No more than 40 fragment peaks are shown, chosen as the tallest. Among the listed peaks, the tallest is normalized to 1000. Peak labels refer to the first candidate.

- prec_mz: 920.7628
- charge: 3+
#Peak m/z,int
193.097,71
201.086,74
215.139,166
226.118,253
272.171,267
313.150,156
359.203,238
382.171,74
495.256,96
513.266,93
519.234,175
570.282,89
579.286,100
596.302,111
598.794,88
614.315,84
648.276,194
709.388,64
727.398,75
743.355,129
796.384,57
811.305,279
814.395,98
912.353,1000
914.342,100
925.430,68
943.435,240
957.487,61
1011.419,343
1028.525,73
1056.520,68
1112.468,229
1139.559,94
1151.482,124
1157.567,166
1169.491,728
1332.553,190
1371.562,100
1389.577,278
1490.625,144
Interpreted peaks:
272.171 y2
359.203 y3
519.234 y4
648.276 y5
811.305 y6
912.353 y7
1011.419 y8
1112.468 y9
1169.491 y10
1332.553 y11
1389.577 y12
1490.625 y13
215.139 b2
614.315 b6
727.398 b7
957.487 b9
1028.525 b10
1157.567 b11
1151.482 y10-H2O
1371.562 y12-H2O
596.302 b6-H2O
709.388 b7-H2O
1139.559 b11-H2O
201.086 internal EA
226.118 internal PQ
313.150 internal PQS
513.266 internal PQSSI
Candidates, best first: {"ITPQSSITEAELTGYGTVTM(+31.99)EC(+57.02)SPR": 0.90}
Chemical formula: C114H186N30O45S2
Theoretical neutral mass: 2759.2630 Da
Precursor error: +1.3 ppm
Intensity explained: 82%
Backbone bonds with an ion: 18 of 24
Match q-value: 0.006
Order taken from the database: I1-T2, P3-S6, T8-E9, P24-R25

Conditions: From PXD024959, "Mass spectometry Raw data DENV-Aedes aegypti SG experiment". Species listed for the study: Aedes aegypti and Dengue virus. The study looks for Aedes aegypti salivary gland proteins that bind dengue virus particles. Sucrose-purified DENV2 virions were incubated with or without salivary gland extract, re-purified on a sucrose gradient and analysed by LC-MS/MS in three biological replicates. Candidate binders were then tested by RNAi in cells and mosquitoes. The protease used was trypsin.